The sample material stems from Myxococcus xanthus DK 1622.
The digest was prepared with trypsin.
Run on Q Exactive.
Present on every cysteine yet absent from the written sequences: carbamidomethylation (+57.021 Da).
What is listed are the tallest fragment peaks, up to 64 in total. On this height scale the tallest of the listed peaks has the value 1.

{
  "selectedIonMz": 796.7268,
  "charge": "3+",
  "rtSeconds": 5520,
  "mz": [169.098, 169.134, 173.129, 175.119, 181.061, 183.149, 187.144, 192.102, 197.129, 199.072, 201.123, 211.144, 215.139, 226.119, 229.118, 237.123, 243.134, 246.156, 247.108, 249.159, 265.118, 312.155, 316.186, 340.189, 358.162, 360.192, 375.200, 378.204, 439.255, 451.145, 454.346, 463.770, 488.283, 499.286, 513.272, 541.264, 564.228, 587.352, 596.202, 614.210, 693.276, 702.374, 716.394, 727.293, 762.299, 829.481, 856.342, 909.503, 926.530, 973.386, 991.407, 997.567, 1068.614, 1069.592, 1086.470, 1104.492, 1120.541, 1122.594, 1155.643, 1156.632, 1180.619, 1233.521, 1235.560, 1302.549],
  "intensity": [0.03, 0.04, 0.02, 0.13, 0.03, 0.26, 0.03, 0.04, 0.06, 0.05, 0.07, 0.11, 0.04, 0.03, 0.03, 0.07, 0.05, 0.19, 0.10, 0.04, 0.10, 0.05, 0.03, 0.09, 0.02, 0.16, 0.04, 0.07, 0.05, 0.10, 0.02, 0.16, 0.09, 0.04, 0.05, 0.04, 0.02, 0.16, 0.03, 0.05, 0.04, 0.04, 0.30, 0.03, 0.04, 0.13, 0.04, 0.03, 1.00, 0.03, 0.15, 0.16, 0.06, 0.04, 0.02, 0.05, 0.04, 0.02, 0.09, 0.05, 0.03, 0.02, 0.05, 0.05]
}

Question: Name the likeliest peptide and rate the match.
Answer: {"YTIYN(+0.98)GYDLESAAPIEVIEAR": "95%"}

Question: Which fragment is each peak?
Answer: 175.119: y1+ +R, 246.156: y2+ +A, 375.200: y3+ +E, 488.283: y4+ +I, 587.352: y5+ +V, 716.394: y6+ +E, 829.481: y7+ +I, 926.530: y8+ +P, 463.770: y8++, 997.567: y9+ +A, 499.286: y9++, 1068.614: y10+ +A, 1155.643: y11+ +S, 265.118: b2+ +YT, 378.204: b3+ +I, 541.264: b4+ +Y, 991.407: b8+, 1104.492: b9+ +L, 1233.521: b10+ +E, 909.503: y8-NH3+, 247.108: b2-H2O+, 360.192: b3-H2O+, 973.386: b8-H2O+, 1086.470: b9-H2O+, 1302.549: b11-H2O+, 237.123: a2+, 513.272: a4+, 169.098: int. AP, 183.149: int. PI-CO, 187.144: int. TI-CO, 197.129: int. TI-H2O, 201.123: int. DL-CO, 211.144: int. PI, 215.139: int. TI, 229.118: int. DL, 243.134: int. LE, 340.189: int. PIE, 358.162: int. DLE, 439.255: int. PIEV, 451.145: int. N(+0.98)GYD